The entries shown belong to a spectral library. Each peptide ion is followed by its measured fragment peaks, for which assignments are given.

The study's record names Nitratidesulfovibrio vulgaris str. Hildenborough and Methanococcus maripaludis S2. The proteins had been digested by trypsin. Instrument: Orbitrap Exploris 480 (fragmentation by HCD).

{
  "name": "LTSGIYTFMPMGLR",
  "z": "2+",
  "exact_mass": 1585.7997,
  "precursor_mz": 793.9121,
  "mz_array": [1473.730,1372.683,1367.734,1285.654,1228.625,1220.661,1115.543,1105.640,1098.526,1097.521,977.618,976.601,975.600,968.512,960.518,952.480,935.490,915.480,893.824,863.513,862.510,851.431,806.482,805.503,778.405,752.369,706.418,704.362,687.340,677.840,633.311,630.369,629.375,617.328,610.251,573.321,556.297,549.271,522.260,516.284,505.238,504.246,486.240,481.210,472.281,463.186,454.267,446.301,444.284,426.273,417.217,410.174,392.147,371.229,359.195,347.233,341.183,331.199,323.175,322.192,314.172,300.156,284.163,283.203,272.167,263.104,261.125,258.146,246.109,245.078,240.136,235.109,234.146,230.150,228.099,219.114,215.140,201.124,197.129,191.119,187.145,185.130,175.120,173.129,171.114,171.077,169.134,159.093,157.134,147.113,143.118,142.123,136.076,129.103,123.954,120.081,110.072,104.053,102.055,101.071],
  "intensity_array": [3,22,2,14,8,6,100,3,4,3,3,8,5,2,2,56,2,2,3,22,16,34,3,3,3,2,24,25,2,4,2,2,3,2,4,34,5,4,3,3,2,4,3,3,6,3,5,3,12,3,2,3,8,3,16,6,10,6,2,3,2,2,5,3,2,6,4,8,4,3,3,3,5,3,2,12,12,3,8,18,14,3,8,2,4,2,2,3,4,4,4,3,12,16,3,29,7,4,2,3],
  "annotation": ["y13","y12","","y11","y10","","y9","","y9-NH3","","","","","","","y8","","","","","","y7","","","","","","y6","y6-NH3","y12-H2O 2+","","","","b6-H2O","","y5","y5-NH3","y9-H2O 2+","","","","","","","b5","","b5-H2O","","a5","","","","","","b4","","b4-H2O","a4","","","","","b3-H2O","","","","","int(SGI)","int(TSG)","","int(SGI-H2O)","","","","int(TSG-H2O)","","b2","","b2-H2O","","a2","","y1","","int(GI)","","","","","","int(GI-CO)","","imm(Y)","","","imm(F)","","imm(M)","",""]
}
Posterior probability: 99%

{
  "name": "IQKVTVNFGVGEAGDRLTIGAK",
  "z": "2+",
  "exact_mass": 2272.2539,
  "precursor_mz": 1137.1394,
  "mz_array": [2033.113,1906.006,1905.031,1904.007,1805.947,1804.967,1705.851,1703.923,1604.846,1587.821,1515.796,1490.803,1343.731,1326.696,1286.705,1273.686,1272.705,1215.610,1187.644,1131.598,1130.100,1128.615,1128.150,1120.582,1120.118,1119.599,1116.126,1115.641,1115.112,1106.605,1086.618,1081.584,1081.096,1080.594,1073.093,1072.093,1065.067,1064.583,1064.092,1055.557,1050.573,1029.074,1028.549,1017.066,1016.567,1008.053,1007.540,1006.477,1001.576,1000.052,991.033,987.552,953.019,952.515,944.013,943.519,930.539,919.454,913.513,903.487,902.985,902.428,873.495,845.468,784.460,783.474,758.491,689.401,669.431,651.421,602.382,570.364,552.352,489.304,485.270,469.314,452.298,451.305,441.322,428.288,388.256,385.220,384.223,370.246,275.173,257.162,242.151,240.135,239.150,225.124,147.113,131.118,129.102,126.464,126.452,126.409,126.396,126.353,126.340,125.408],
  "intensity_array": [4,4,12,10,36,32,5,18,52,6,9,27,61,4,11,5,7,4,50,5,6,100,29,23,17,22,6,10,5,5,18,6,18,11,23,7,13,27,14,4,4,7,4,69,49,9,5,4,27,12,4,5,22,16,13,8,28,8,7,14,11,4,5,5,5,11,34,6,29,16,4,24,13,11,4,74,5,15,6,11,14,4,13,26,17,7,59,10,6,10,5,11,30,20,5,46,9,23,5,4],
  "annotation": ["","","","y19","","y18","","y17","y16","y16-NH3","b15","y15","b13","b13-NH3","y13","","b12","","y12","","","parent-NH3 2+","","","","","","","","","b10","","y21 2+ isotope","y21 2+","","y21-NH3 2+","","","b21 2+","b21-NH3 2+","","","b20 2+","y20 2+ isotope","y20 2+","y20-NH3 2+","","","y10","b19 2+","","b9","y19 2+ isotope","y19 2+","y19-NH3 2+","b18 2+","b8","","b8-NH3","y18 2+ isotope","y18 2+","","","","","b7","y7","","b6","b6-H2O","y6","b5","b5-H2O","y5","","b4","","b4-H2O","a4","int(KVTV)","y4","int(DRL)","","b3","y3","y3-H2O","b2","","","b2-NH3","y1","","y1-H2O","","","","","","",""]
}
Posterior probability: 99%

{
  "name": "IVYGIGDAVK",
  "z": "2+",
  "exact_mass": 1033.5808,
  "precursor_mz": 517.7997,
  "mz_array": [921.507,822.437,804.425,676.333,659.374,658.318,648.335,631.308,603.346,602.351,577.261,563.247,559.253,549.269,532.238,513.266,506.226,489.269,488.214,485.272,464.177,460.223,446.260,432.246,414.199,411.722,400.183,391.198,343.160,334.177,320.160,317.219,315.166,286.139,263.139,246.183,244.093,235.145,221.093,213.160,185.165,175.119,171.113,147.113,143.118,136.076,130.086,129.103,120.081],
  "intensity_array": [13,100,3,5,35,2,5,2,1,8,3,3,2,3,1,3,3,15,2,2,1,2,4,3,2,3,1,1,3,2,1,8,1,1,1,2,2,2,3,25,71,1,1,4,1,16,1,4,2],
  "annotation": ["y9","y8","y8-H2O","","y7","","","","b6","y6","","","","","","","","y5","","","","","","y4","","y8 2+","","int(YGIG)","int(GIGD)","int(YGI)","int(VYG)","y3","","int(IGD)","int(VY)","y2","int(GDA)","int(VY-CO)","int(YG)","b2","a2","","int(GI)","y1","int(GI-CO)","imm(Y)","y1-NH3","y1-H2O",""]
}
Posterior probability: 99%

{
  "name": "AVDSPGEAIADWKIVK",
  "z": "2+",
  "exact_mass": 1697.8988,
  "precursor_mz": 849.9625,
  "mz_array": [1528.792,1453.738,1413.784,1329.674,1326.746,1308.734,1268.651,1267.666,1258.652,1250.612,1249.648,1244.613,1229.692,1187.599,1185.624,1180.639,1173.653,1172.680,1168.603,1151.573,1150.565,1116.565,1086.568,1081.571,1063.560,1057.513,1043.628,1026.505,972.591,969.497,968.481,859.507,843.801,840.942,840.409,836.453,835.937,832.430,831.944,827.435,826.477,814.424,805.408,798.455,793.403,788.469,785.908,778.908,764.902,755.902,741.345,729.863,729.373,727.310,713.396,709.329,707.391,700.855,698.388,693.850,673.443,665.338,663.876,658.330,656.302,654.866,654.307,629.829,615.349,614.331,594.300,543.296,529.256,487.361,468.248,373.173,371.157,359.266,355.161,345.180,330.130,328.152,302.136,286.141,284.126,261.160,246.181,240.136,233.165,203.066,175.119,171.113,155.082,147.113,143.118,136.076,130.087,129.103,120.081,110.072],
  "intensity_array": [16,4,10,4,82,5,5,7,5,6,4,4,29,7,5,16,5,9,4,8,5,4,4,12,5,4,38,5,32,5,11,48,5,39,14,7,10,9,7,5,4,26,10,6,8,16,8,7,24,8,4,7,21,9,7,4,38,6,5,6,28,9,100,5,5,7,9,4,5,7,5,4,6,8,9,26,4,11,25,6,5,7,5,35,15,4,16,5,4,17,6,37,6,19,41,8,8,51,14,5],
  "annotation": ["y14","b14","y13","","y12","y12-H2O","","","","","","","y11","","","","","y10","","","","","","","","","y9","","y8","","","y7","","","b9","","","","","","","","","","","y6","","","y14 2+","y14-H2O 2+","","","","","","","y13 2+","","y13-H2O 2+","","y5","","y12 2+","","","y12-H2O 2+","","","y11 2+","","","int(DWKI)","","y4","int(PGEAI)","b4","int(SPGE)","y3","b4-H2O","a4","","","int(VDS)","b3","int(PGE)","","y2","","","int(DS)","","b2","int(PG)","y1","a2","","y1-NH3","y1-H2O","",""]
}
Posterior probability: 99%